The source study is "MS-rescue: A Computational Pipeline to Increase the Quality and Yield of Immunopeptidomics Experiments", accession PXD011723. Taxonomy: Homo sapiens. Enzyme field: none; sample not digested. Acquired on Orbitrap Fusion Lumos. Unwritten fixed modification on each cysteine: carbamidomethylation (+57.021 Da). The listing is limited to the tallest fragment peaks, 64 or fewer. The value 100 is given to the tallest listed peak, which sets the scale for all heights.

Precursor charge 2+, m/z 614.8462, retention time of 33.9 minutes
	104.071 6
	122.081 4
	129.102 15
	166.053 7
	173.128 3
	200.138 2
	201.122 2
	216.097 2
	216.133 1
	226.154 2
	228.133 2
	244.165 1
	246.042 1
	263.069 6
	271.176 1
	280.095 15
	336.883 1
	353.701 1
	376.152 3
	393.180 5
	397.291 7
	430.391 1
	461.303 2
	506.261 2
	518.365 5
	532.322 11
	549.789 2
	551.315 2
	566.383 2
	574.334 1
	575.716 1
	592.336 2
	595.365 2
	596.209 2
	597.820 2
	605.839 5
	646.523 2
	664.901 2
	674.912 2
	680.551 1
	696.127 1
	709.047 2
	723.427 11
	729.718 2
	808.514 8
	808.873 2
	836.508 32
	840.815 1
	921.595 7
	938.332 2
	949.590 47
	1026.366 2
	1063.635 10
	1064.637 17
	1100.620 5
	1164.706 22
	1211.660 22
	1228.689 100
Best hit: KPRNVQILNM[+15.9949]
Confidence: 0.99
Alternative assignments: none
PTMs: oxidation on M10
Calculated monoisotopic mass: 1227.6758 Da
Cleavages seen: 6 of 9
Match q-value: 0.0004
From protein: Mitochondrial import inner membrane translocase subunit Tim23 (TIMM23, O14925)
Residues: 110-119
Matched peaks: 949.59: b8, 836.51: b7, 280.10: y2, 532.32: b9²⁺, 723.43: b6, 1063.64: b9, 808.51: a7, 921.60: a8, 166.05: y1, 263.07: y2-NH3, 605.84: p-H2O²⁺, 393.18: y3, 376.15: y3-NH3, 226.15: b2, 216.10: y2-CH4SO, 506.26: y4, 595.37: b5, 353.70: b6-NH3²⁺